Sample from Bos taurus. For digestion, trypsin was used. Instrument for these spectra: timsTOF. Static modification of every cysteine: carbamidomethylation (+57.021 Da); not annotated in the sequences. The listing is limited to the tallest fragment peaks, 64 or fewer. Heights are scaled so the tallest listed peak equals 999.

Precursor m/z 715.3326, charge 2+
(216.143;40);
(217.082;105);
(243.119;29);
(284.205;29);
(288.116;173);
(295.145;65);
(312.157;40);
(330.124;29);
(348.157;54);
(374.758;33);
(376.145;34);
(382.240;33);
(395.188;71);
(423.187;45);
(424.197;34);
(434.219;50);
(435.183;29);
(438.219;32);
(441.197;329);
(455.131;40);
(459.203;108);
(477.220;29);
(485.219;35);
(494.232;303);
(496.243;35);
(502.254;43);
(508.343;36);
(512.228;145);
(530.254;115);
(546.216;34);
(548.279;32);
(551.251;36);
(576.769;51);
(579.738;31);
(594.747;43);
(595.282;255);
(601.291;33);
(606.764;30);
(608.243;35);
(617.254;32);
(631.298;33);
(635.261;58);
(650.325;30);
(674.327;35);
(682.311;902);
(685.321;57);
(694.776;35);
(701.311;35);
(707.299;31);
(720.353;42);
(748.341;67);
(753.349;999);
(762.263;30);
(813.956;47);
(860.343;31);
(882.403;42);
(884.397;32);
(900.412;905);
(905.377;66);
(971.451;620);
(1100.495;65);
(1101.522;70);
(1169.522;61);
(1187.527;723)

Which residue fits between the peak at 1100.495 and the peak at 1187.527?
Observed 87.032, residue mass 87.032, matched to serine (S).

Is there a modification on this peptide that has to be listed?
No reportable modification.

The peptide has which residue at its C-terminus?
Arginine, written R.

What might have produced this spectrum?
EISEAFASTGFDR [0.99]

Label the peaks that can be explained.
217.082 (int. SE) | 288.116 (int. SEA) | 312.157 (b3-H2O) | 435.183 (int. SEAF) | 441.197 (b4-H2O) | 459.203 (b4) | 477.220 (y9-H2O++) | 494.232 (y4) | 512.228 (b5-H2O) | 595.282 (y5) | 682.311 (y6) | 720.353 (a7) | 748.341 (b7) | 753.349 (y7) | 882.403 (y8-H2O) | 900.412 (y8) | 971.451 (y9) | 1100.495 (y10) | 1169.522 (y11-H2O) | 1187.527 (y11)

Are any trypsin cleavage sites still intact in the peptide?
None.

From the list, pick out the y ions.
y4, y5, y6, y7, y8, y9, y10 and y11.

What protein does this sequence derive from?
BCL2 like 13 (BCL2L13, A0AAA9SC71), residues 73 to 85.